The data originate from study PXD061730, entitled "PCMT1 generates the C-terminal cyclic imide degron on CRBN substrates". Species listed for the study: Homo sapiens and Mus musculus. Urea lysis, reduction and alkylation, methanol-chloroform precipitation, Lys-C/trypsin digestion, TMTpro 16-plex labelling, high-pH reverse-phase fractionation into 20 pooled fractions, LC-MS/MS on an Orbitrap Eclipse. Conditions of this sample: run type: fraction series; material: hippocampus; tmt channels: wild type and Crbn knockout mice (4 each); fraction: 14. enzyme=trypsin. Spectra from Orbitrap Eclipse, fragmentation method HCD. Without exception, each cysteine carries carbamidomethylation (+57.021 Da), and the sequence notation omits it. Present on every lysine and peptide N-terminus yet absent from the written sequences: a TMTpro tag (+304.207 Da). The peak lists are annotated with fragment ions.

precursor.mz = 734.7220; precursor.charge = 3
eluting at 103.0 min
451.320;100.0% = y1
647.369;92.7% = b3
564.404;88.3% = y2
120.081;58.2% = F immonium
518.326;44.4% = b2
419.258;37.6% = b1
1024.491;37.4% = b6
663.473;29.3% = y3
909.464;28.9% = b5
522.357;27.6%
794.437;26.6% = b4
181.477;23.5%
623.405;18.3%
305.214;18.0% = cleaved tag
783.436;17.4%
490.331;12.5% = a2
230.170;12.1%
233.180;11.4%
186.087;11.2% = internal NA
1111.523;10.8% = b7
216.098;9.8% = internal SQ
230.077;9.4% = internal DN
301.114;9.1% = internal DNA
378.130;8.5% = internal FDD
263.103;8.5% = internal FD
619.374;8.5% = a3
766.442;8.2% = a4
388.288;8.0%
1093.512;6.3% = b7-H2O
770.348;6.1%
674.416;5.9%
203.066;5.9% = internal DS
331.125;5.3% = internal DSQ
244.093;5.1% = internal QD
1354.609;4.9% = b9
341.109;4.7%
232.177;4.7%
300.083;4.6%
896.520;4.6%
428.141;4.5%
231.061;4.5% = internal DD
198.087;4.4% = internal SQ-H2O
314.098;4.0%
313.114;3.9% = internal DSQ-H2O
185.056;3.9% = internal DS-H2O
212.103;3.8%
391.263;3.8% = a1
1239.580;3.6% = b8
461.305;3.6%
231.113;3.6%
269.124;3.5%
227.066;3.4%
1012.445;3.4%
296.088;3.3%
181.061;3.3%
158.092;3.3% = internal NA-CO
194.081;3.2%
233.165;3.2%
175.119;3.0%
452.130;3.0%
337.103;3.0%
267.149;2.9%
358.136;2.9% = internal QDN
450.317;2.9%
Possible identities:
- NVEFDDSQDNAVLK [0.99]
Mods: only the fixed ones | Molecular formula: C83[13C]14H154N20[15N]4O33 | Monoisotopic mass: 2201.1461 Da | Precursor error: -0.9 ppm | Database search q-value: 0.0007 | Precursor neutral mass: 2201.144 Da | Order taken from the database: N10-A11